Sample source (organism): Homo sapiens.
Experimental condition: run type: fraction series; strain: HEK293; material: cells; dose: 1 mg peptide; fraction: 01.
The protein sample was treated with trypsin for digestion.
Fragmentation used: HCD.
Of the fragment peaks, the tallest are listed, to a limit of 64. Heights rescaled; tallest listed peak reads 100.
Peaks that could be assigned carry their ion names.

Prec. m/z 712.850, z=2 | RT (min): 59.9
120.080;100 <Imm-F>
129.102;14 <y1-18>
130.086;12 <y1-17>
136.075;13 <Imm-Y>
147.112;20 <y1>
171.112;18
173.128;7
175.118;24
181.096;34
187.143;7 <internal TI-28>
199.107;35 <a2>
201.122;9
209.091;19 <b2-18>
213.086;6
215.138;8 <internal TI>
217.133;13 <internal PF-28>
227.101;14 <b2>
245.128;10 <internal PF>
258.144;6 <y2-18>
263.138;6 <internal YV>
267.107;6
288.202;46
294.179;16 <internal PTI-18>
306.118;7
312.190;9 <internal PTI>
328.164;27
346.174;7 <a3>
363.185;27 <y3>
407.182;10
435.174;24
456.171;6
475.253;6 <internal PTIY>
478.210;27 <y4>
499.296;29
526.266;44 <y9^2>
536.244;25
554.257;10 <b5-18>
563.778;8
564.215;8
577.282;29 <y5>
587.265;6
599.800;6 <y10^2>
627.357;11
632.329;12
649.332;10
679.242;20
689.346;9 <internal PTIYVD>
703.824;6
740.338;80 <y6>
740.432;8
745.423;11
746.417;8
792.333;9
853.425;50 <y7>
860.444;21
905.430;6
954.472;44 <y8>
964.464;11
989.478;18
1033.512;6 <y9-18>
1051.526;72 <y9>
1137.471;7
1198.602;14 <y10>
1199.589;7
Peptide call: EPFPTIYVDSQ[Deamidated]K
Estimated probability: 99%
Close rivals: nothing close
Mods: deamidation on Q11; Molecular formula: C66H97N13O22; Intensity explained: 61%; Organism: Homo sapiens; Precursor neutral mass: 1423.685 Da; Order taken from the database: E1-P2, S10-Q11